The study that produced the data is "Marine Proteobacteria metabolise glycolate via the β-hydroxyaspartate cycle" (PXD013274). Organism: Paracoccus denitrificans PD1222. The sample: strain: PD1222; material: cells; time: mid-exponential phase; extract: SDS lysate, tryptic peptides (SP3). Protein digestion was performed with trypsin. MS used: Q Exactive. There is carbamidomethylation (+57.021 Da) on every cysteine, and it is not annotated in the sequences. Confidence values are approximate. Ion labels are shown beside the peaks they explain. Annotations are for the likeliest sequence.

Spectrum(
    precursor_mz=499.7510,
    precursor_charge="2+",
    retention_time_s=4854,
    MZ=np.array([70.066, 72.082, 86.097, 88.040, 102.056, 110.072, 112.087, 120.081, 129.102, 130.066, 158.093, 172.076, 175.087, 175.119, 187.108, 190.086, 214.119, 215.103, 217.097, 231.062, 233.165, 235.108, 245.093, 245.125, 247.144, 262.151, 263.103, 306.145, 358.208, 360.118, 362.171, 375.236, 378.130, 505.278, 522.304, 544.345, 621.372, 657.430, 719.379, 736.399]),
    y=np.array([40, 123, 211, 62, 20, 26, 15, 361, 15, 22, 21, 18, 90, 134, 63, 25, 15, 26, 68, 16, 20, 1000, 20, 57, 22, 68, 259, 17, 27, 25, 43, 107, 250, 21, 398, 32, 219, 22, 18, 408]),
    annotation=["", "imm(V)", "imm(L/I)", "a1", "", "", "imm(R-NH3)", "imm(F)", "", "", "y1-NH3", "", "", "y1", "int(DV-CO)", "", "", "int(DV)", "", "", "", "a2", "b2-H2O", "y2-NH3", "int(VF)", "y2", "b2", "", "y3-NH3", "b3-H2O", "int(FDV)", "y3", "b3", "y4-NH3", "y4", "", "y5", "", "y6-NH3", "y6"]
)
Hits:
1. DFDVFLSR, probability 0.99
Formula: C46H67N11O14 | Calculated monoisotopic mass: 997.4869 Da | Mass error: +0.6 ppm | Intensity explained: 90% | Bond coverage: 6 of 7 | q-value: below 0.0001 | Protein's organism: Paracoccus denitrificans | Residues the ladder does not order: D1-F2